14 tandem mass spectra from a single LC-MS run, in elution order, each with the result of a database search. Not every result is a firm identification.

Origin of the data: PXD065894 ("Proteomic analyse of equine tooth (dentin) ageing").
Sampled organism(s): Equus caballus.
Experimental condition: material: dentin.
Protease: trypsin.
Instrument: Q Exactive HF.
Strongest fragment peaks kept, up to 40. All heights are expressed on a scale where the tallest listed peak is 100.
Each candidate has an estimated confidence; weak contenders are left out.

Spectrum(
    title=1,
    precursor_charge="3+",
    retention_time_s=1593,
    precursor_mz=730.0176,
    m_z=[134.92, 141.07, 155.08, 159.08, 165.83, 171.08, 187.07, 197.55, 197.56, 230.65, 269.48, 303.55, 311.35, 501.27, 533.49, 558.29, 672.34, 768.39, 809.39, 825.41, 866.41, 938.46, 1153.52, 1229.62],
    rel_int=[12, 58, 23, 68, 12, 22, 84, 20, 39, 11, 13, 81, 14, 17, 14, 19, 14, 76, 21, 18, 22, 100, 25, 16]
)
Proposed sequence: GETGPAGRP(+15.99)GEAGPP(+15.99)GPP(+15.99)GPAGEK (0.35)
Ions assigned: 501.27 is y5 | 558.29 is y6 | 768.39 is y8 | 825.41 is y9 | 938.46 is y10 | 187.07 is b2 | 1153.52 is b13 | 159.08 is a2 | 155.08 is internal-GP | 171.08 is internal-P(+15.99)G

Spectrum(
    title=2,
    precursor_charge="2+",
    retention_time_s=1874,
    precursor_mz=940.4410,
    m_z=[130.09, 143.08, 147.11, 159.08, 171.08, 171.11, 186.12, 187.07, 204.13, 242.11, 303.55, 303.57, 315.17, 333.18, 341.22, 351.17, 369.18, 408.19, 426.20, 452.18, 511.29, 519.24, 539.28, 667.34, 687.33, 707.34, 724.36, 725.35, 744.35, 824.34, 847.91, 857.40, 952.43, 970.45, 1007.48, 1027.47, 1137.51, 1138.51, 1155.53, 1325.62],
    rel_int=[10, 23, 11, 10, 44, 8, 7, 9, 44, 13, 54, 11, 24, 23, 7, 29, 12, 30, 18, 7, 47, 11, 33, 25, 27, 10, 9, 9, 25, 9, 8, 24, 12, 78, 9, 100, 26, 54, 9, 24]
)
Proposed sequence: GEP(+15.99)GPTGIQGP(+15.99)P(+15.99)GPAGEEGK (0.65)
Ions assigned: 147.11 is y1 | 204.13 is y2 | 333.18 is y3 | 519.24 is y5 | 687.33 is y7 | 744.35 is y8 | 857.40 is y9 | 970.45 is y10 | 1027.47 is y11 | 1155.53 is y12 | 187.07 is b2 | 725.35 is b8 | 130.09 is y1-NH3 | 186.12 is y2-H2O | 315.17 is y3-H2O | 952.43 is y10-H2O | 1137.51 is y12-H2O | 1138.51 is y12-NH3 | 707.34 is b8-H2O | 159.08 is a2 | 143.08 is internal-P(+15.99)G-CO | 171.08 is internal-P(+15.99)G | 171.11 is internal-GI | 369.18 is internal-P(+15.99)GPT | 426.20 is internal-P(+15.99)GPTG | 539.28 is internal-P(+15.99)GPTGI

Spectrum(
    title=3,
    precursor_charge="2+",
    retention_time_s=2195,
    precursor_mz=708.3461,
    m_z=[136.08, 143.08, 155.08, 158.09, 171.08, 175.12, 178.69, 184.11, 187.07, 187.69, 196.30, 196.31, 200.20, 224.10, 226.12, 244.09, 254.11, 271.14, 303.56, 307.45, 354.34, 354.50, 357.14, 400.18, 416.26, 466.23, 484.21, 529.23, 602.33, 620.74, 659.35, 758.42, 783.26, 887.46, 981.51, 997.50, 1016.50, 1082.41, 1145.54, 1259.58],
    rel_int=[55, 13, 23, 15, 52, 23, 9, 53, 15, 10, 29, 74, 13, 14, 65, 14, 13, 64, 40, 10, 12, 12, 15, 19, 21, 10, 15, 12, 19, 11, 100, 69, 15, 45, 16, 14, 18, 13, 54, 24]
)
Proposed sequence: (+57.02)-VNEEEVGGEALGR (0.65)
Ions assigned: 175.12 is y1 | 416.26 is y4 | 602.33 is y6 | 659.35 is y7 | 758.42 is y8 | 887.46 is y9 | 1016.50 is y10 | 1145.54 is y11 | 1259.58 is y12 | 271.14 is b2 | 400.18 is b3 | 529.23 is b4 | 158.09 is y1-NH3 | 254.11 is b2-NH3 | 187.07 is internal-GE | 244.09 is internal-NE

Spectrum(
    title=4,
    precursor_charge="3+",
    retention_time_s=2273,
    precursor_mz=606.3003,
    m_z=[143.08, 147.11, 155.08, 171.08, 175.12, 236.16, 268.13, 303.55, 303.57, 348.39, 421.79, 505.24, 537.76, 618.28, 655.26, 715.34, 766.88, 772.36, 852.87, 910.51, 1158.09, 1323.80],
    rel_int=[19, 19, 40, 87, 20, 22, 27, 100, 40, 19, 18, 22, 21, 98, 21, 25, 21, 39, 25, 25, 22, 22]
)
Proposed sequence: GPP(+15.99)GP(+15.99)VGPP(+15.99)GLAGPP(+15.99)GESGR (0.15); or GPP(+15.99)GPVGP(+15.99)P(+15.99)GLAGPP(+15.99)GESGR (0.15); or GP(+15.99)P(+15.99)GPVGPP(+15.99)GLAGPP(+15.99)GESGR (0.10)
The doubt is over which residue is modified.
Ions assigned (best match): 175.12 is y1 | 505.24 is y5 | 618.28 is y6 | 715.34 is y7 | 772.36 is y8 | 155.08 is b2 | 268.13 is b3 | 766.88 is y17-NH3 2+

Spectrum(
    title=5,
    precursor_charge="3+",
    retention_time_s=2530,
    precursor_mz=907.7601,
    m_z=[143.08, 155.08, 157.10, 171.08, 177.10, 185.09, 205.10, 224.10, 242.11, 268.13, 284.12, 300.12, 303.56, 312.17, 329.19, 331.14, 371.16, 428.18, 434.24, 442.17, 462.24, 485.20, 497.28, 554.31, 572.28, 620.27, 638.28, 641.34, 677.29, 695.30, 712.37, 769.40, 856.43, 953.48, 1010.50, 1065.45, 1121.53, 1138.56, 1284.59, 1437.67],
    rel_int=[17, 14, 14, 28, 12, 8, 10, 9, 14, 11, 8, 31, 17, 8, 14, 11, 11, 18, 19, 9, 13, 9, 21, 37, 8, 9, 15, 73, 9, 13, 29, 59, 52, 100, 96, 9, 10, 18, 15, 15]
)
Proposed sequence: GFSGLQGPP(+15.99)GP(+15.99)P(+15.99)GSP(+15.99)GEQGPSGASGPAGPR (0.20); or GFSGLQGP(+15.99)P(+15.99)GPP(+15.99)GSP(+15.99)GEQGPSGASGPAGPR (0.15)
The doubt is over which residue is modified.
Ions assigned (best match): 329.19 is y3 | 497.28 is y5 | 554.31 is y6 | 641.34 is y7 | 712.37 is y8 | 769.40 is y9 | 856.43 is y10 | 953.48 is y11 | 1010.50 is y12 | 1138.56 is y13 | 1437.67 is y16 | 205.10 is b2 | 462.24 is b5 | 1284.59 is b14 | 312.17 is y3-NH3 | 1121.53 is y13-NH3 | 331.14 is b4-H2O | 572.28 is b6-H2O | 177.10 is a2 | 434.24 is a5 | 143.08 is internal-P(+15.99)G-CO | 155.08 is internal-GP | 157.10 is internal-PS-CO | 171.08 is internal-P(+15.99)G | 185.09 is internal-PS | 224.10 is internal-GPS-H2O | 242.11 is internal-GPS | 268.13 is internal-GPP(+15.99) | 284.12 is internal-P(+15.99)GP(+15.99) | 300.12 is internal-P(+15.99)GE | 371.16 is internal-P(+15.99)P(+15.99)GS | 428.18 is internal-P(+15.99)GEQ | 485.20 is internal-P(+15.99)GEQG

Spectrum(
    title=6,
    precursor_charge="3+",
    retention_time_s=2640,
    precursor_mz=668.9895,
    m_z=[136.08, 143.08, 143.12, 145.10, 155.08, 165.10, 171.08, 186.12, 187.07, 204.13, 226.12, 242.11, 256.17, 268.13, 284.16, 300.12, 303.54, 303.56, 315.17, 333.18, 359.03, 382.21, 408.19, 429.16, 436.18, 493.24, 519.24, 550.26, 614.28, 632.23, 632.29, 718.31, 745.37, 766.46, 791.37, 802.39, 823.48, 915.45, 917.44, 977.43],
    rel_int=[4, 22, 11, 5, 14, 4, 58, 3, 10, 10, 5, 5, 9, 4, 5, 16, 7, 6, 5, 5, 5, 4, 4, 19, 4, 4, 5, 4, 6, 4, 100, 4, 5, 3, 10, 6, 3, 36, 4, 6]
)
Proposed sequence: EGPP(+15.99)GPQGPSGLP(+15.99)GIP(+15.99)GEEGK (0.40); or EGP(+15.99)PGPQGPSGLP(+15.99)GIP(+15.99)GEEGK (0.30)
The doubt is over which residue is modified.
Ions assigned (best match): 204.13 is y2 | 333.18 is y3 | 519.24 is y5 | 632.29 is y6 | 745.37 is y7 | 802.39 is y8 | 915.45 is y9 | 187.07 is b2 | 977.43 is b11 | 186.12 is y2-H2O | 315.17 is y3-H2O | 614.28 is y6-H2O | 436.18 is b5-H2O | 718.31 is b8-H2O | 143.08 is internal-P(+15.99)G-CO | 155.08 is internal-GP | 171.08 is internal-P(+15.99)G | 226.12 is internal-PQ | 242.11 is internal-GPS | 268.13 is internal-GPP(+15.99) | 284.16 is internal-GLP(+15.99) | 300.12 is internal-P(+15.99)GE | 429.16 is internal-P(+15.99)GEE | 493.24 is internal-PP(+15.99)GPQ | 550.26 is internal-PP(+15.99)GPQG

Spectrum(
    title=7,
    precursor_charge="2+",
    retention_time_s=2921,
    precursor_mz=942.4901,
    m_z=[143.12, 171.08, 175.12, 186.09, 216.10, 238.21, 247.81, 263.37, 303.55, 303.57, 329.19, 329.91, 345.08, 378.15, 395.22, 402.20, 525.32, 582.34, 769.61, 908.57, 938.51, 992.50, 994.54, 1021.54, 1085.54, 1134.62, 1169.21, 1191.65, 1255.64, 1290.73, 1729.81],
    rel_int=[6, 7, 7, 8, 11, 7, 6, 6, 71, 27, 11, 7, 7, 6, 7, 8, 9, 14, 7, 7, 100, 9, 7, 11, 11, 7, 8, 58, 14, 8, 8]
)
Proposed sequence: SGLGSQVGLM(+15.99)P(+15.99)GSVGPVGPR (0.35)
Ions assigned: 175.12 is y1 | 329.19 is y3 | 525.32 is y5 | 582.34 is y6 | 938.51 is y10 | 1085.54 is y11 | 1255.64 is y13 | 402.20 is b5 | 1134.62 is y12-CH4SO | 1191.65 is y13-CH4SO | 1290.73 is y14-CH4SO

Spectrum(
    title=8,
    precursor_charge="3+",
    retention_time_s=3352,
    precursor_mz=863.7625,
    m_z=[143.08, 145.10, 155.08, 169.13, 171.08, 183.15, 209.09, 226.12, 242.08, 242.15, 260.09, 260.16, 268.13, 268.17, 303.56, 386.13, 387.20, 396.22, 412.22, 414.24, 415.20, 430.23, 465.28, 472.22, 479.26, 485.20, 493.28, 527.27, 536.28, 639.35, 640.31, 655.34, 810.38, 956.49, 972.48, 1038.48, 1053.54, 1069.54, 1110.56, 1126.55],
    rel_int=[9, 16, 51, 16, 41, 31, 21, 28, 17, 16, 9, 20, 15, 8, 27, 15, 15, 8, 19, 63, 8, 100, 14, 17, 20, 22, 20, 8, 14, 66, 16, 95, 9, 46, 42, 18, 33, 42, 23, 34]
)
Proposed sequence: unassigned

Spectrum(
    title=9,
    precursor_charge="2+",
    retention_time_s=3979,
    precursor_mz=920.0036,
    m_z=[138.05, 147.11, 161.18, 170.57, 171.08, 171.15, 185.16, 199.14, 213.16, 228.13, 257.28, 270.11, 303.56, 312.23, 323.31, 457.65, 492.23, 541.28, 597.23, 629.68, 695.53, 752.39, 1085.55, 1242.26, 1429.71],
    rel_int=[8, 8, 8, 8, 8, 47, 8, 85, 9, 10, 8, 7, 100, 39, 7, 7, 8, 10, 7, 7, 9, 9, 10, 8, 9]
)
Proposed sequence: VVLVGAQSGYLFIQ(+0.98)TDK (0.80)
Ions assigned: 147.11 is y1 | 492.23 is y4 | 752.39 is y6 | 1085.55 is y9 | 199.14 is b2 | 312.23 is b3 | 171.15 is a2 | 185.16 is internal-VL-CO | 213.16 is internal-VL | 228.13 is internal-VGA

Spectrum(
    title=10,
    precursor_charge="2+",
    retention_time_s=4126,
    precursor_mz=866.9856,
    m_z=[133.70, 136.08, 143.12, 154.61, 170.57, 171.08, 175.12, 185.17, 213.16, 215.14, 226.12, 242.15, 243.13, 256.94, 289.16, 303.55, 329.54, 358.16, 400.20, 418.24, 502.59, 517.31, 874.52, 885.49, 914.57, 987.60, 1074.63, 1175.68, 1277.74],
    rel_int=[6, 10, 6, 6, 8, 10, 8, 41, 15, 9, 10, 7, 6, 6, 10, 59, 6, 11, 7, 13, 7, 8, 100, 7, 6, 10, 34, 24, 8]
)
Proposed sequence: VLEDTTSLPLFVGSVR (0.90)
Mods: none; Formula: C78H129N19O25; Theoretical neutral mass: 1731.9407 Da; Cleavages seen: 8 of 15; Termini: one end was not made by the enzyme
Ions assigned: 175.12 is y1 | 418.24 is y4 | 517.31 is y5 | 874.52 is y8 | 987.60 is y9 | 1074.63 is y10 | 1175.68 is y11 | 213.16 is b2 | 185.17 is a2 | 215.14 is internal-LE-CO | 243.13 is internal-LE | 358.16 is internal-LED

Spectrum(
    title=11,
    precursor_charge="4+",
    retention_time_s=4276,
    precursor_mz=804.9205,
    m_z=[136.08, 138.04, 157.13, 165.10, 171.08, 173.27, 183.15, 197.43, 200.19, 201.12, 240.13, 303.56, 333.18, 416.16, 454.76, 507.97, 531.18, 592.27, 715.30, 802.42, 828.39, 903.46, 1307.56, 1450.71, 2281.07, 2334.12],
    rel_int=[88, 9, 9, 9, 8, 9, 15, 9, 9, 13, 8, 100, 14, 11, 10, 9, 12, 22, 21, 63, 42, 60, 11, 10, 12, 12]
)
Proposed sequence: YN(+0.98)HDIALLELDKPLTLNSYVTPIC(+57.02)VADK (0.85)
Mods: deamidation on N2 and carbamidomethylation on C24; Formula: C145H230N34O46S; Theoretical neutral mass: 3215.6424 Da; Cleavages seen: 8 of 27
Ions assigned: 333.18 is y3 | 592.27 is y5 | 802.42 is y7 | 903.46 is y8 | 416.16 is b3 | 531.18 is b4 | 715.30 is b6 | 828.39 is b7 | 201.12 is internal-VT | 136.08 is imm(Y)

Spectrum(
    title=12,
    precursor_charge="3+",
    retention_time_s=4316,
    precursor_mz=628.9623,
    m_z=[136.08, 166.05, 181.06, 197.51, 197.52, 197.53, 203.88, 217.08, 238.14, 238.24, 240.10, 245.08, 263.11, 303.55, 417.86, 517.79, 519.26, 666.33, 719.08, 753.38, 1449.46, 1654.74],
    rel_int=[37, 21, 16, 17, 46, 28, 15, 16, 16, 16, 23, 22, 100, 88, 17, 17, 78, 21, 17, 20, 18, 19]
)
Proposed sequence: EDFLEQSEQLFGAKPM(+15.99) (0.85)
Mods: oxidation on M16; Formula: C83H125N19O29S; Theoretical neutral mass: 1883.8611 Da; Cleavages seen: 5 of 15; Termini: one end was not made by the enzyme
Ions assigned: 166.05 is y1 | 263.11 is y2 | 519.26 is y5 | 666.33 is y6 | 245.08 is b2 | 217.08 is a2

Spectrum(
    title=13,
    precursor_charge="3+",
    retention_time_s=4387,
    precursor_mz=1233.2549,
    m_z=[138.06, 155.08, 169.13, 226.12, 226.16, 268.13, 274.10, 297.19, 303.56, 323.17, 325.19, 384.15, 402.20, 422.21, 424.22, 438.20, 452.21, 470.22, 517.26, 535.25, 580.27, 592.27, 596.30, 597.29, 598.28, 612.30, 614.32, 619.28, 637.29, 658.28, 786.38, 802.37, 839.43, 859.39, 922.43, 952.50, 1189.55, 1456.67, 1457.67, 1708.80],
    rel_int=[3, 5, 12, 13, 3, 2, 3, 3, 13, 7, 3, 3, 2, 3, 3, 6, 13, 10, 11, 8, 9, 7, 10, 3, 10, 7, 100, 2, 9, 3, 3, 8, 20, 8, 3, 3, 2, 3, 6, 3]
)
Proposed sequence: TGDAGPVGPP(+15.99)GP(+15.99)PGP(+15.99)PGPPGPPSGGFDFSFLPQPP(+15.99)QEK (0.10); or TGDAGPVGP(+15.99)PGPP(+15.99)GP(+15.99)PGPPGPPSGGFDFSFLPQPP(+15.99)QEK (0.10); or TGDAGPVGP(+15.99)PGP(+15.99)PGPP(+15.99)GPPGPPSGGFDFSFLPQPP(+15.99)QEK (0.10)
The doubt is over which residue is modified.
Ions assigned (best match): 517.26 is y4 | 614.32 is y5 | 839.43 is y7 | 952.50 is y8 | 274.10 is b3 | 598.28 is b7 | 922.43 is b11 | 1189.55 is b14 | 1456.67 is b17 | 596.30 is y5-H2O | 597.29 is y5-NH3 | 384.15 is b5-H2O | 580.27 is b7-H2O | 637.29 is b8-H2O | 155.08 is internal-GP | 226.12 is internal-PQ | 268.13 is internal-GPP(+15.99) | 323.17 is internal-PQP | 325.19 is internal-AGPV | 422.21 is internal-PGP(+15.99)PG | 438.20 is internal-P(+15.99)GP(+15.99)PG | 535.25 is internal-PP(+15.99)GP(+15.99)PG | 1457.67 is b17 isotope

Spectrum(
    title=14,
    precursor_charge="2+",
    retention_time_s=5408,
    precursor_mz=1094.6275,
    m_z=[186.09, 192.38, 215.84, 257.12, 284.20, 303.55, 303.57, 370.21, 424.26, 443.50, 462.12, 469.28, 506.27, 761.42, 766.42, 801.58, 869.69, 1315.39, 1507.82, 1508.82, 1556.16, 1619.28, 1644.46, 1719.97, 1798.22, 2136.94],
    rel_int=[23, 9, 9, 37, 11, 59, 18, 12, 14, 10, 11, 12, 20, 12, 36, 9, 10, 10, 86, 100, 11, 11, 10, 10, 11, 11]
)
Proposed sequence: GQALVVLPLTITTDFIPSFR (0.90)
Mods: none; Formula: C103H166N24O28; Theoretical neutral mass: 2187.2303 Da; Cleavages seen: 7 of 19; Termini: one end was not made by the enzyme
Ions assigned: 506.27 is y4 | 766.42 is y6 | 1507.82 is y13 | 1719.97 is y15 | 186.09 is b2 | 257.12 is b3 | 370.21 is b4 | 469.28 is b5 | 284.20 is internal-ALV | 1508.82 is y13 isotope